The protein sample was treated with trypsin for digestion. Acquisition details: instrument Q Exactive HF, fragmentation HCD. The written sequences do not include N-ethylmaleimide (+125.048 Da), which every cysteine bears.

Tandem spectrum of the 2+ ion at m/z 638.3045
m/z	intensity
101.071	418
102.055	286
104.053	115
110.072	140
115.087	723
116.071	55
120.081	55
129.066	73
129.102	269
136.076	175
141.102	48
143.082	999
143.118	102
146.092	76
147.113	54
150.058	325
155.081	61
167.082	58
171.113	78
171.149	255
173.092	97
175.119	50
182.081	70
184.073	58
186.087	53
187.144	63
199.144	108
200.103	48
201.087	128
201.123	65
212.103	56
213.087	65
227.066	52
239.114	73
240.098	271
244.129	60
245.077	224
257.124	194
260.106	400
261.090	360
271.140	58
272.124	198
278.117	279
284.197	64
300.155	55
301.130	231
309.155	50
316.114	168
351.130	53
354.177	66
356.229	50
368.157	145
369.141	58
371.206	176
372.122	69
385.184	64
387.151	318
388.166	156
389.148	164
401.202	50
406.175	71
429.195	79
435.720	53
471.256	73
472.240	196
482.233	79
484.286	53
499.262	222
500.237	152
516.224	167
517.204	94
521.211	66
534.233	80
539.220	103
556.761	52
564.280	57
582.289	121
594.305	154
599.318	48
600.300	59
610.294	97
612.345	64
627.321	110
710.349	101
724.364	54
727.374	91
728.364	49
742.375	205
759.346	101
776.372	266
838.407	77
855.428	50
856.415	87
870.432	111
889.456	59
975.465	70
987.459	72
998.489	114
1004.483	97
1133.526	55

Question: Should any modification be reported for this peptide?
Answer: Yes, it bears a diglycine remnant of ubiquitin on K6.

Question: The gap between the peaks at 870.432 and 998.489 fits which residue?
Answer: The interval measures 128.057 and matches glutamine (Q), residue mass 128.059.

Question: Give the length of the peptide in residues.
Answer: A total of 10 residues.

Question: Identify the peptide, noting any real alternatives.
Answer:
1. AAEDLK(gg)QQQM (prob. 99%)

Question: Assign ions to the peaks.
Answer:
101.07 → imm Q
102.06 → imm E
104.05 → imm M
115.09 → a(2)+
143.08 → b(2)+
150.06 → y(1)+
244.13 → a(3)+
260.11 → y(2)-H2O+
261.09 → y(2)-NH3+
272.12 → b(3)+
278.12 → y(2)+
316.11 → int(AED)
369.14 → b(4)-H2O+
385.18 → int(QQQ)
387.15 → b(4)+
388.17 → y(3)-H2O+
389.15 → y(3)-NH3+
406.18 → y(3)+
429.20 → int(AEDL)
435.72 → b(7)++
471.26 → int(DLK(gg))
472.24 → a(5)+
484.29 → int(LK(gg)Q)
499.26 → int(K(gg)QQ)
500.24 → b(5)+
516.22 → y(4)-H2O+
517.20 → y(4)-NH3+
534.23 → y(4)+
599.32 → int(DLK(gg)Q)
600.30 → int(EDLK(gg))
612.35 → int(LK(gg)QQ)
627.32 → int(K(gg)QQQ)
724.36 → b(6)-H2O+
742.38 → b(6)+
759.35 → y(5)-NH3+
776.37 → y(5)+
870.43 → b(7)+
889.46 → y(6)+
987.46 → y(7)-NH3+
998.49 → b(8)+
1004.48 → y(7)+
1133.53 → y(8)+

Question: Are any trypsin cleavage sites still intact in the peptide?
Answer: The peptide contains none.

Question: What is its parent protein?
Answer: Troponin I 4 (tni-4, O44572), residues 56 to 65; it is shared, with other genes numbering 1.

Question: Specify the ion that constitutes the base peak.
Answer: m/z 143.082 represents b(2)+, namely the first 2 residues (AA), charge 1+.

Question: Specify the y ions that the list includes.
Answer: y1, y2, y3, y4, y5, y6, y7 and y8.